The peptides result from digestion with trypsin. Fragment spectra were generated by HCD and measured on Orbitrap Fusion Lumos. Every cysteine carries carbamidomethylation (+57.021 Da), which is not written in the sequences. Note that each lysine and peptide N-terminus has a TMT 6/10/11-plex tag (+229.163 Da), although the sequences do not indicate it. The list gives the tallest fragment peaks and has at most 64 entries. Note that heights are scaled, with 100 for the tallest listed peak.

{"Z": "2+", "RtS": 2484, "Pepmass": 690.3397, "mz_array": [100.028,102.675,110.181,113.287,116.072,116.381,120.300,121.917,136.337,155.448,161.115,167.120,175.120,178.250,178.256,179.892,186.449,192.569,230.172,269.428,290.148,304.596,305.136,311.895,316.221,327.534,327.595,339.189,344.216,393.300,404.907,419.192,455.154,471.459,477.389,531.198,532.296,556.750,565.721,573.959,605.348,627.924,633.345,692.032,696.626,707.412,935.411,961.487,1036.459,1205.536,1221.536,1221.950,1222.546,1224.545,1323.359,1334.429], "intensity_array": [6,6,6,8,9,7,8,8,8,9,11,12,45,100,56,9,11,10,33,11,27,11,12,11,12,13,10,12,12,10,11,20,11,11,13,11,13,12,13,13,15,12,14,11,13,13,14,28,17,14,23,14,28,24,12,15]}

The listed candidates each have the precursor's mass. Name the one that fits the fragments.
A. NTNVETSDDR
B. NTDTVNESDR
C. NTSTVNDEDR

Best fit: C
Matches among the b and y ions: 6 for A, 6 for B and 9 for C.

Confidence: confident, 99%
Assignments: 175.12 y1, 230.17 intact tag, 961.49 b7, 290.15 y2, 419.19 y3, 1036.46 y9, 605.35 a4, 633.35 b4, 935.41 y8, 532.30 b3, 316.22 a1, 344.22 b1